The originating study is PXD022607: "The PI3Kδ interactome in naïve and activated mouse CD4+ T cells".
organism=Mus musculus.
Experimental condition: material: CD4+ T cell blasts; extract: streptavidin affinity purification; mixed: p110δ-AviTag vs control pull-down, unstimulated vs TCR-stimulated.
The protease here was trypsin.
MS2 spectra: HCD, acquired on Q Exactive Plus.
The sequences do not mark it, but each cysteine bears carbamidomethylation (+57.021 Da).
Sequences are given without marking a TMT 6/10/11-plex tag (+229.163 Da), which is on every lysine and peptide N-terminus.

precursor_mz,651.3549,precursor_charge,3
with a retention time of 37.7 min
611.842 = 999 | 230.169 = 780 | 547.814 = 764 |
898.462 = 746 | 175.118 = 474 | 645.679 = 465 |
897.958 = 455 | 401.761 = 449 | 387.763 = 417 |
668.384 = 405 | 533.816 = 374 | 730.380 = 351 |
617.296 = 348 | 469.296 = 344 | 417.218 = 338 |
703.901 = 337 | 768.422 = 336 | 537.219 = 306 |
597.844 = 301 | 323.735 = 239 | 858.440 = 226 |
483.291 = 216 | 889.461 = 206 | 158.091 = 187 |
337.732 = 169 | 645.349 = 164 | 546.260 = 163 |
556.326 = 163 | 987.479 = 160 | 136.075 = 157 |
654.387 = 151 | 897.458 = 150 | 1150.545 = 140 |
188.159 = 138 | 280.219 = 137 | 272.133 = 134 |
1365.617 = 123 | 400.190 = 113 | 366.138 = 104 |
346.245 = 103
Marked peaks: 158.09: y1-NH3+; 175.12: y1+; 230.17: whole tag; 272.13: y2-NH3+; 400.19: y3-NH3+; 417.22: y3+; 546.26: y4+; 611.84: b7++; 617.30: y5+; 645.35: p-H2O+++; 645.68: p-NH3+++; 668.38: b8++; 703.90: b9++; 730.38: y6+; 768.42: b10++; 889.46: b12++
First choice: GSKMSCLLAEQNR
Certainty: 0.90
Alternatives: none close
Modifications: only the fixed ones; Chemical formula: C75[13C]8H144N22[15N]2O25S2; Error: +2.2 ppm; Backbone bonds with an ion: 5 of 12; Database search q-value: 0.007; Measured neutral mass: 1951.043 Da; Residues whose order the peaks leave open: G1-L7, Q11-N12